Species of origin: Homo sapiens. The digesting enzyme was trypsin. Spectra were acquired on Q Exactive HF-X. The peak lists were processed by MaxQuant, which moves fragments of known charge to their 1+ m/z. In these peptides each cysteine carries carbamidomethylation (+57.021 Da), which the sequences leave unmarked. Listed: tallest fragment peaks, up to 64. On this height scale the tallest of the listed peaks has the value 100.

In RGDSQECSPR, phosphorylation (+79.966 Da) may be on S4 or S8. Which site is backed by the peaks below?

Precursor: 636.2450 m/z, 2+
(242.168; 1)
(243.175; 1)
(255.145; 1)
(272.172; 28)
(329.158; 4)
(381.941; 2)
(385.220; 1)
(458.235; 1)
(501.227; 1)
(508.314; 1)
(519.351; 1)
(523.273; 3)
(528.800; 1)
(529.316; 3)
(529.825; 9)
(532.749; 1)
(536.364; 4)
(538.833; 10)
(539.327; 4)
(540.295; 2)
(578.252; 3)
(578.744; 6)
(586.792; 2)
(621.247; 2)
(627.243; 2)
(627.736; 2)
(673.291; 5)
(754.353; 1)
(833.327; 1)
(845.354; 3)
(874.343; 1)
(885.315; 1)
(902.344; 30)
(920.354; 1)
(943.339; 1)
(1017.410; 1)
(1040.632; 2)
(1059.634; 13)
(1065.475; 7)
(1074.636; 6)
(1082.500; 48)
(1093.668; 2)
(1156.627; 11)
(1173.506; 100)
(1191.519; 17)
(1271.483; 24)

The answer is S8, corresponding to RGDSQECS(ph)PR. A modification at S8 accounts for b6 at 673.291 and b7 at 833.327, whereas one at S4 does not.

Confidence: 0.99
Marked peaks:
m/z 902.344: b8-H3PO4
m/z 272.172: y2
m/z 1271.483: precursor
m/z 673.291: b6
m/z 329.158: b3
m/z 845.354: y7-H3PO4
m/z 627.243: precursor-H2O++
m/z 627.736: precursor-NH3++
m/z 1017.410: y9-H3PO4
m/z 501.227: y4-H3PO4
m/z 255.145: y2-NH3
m/z 833.327: b7
m/z 943.339: y7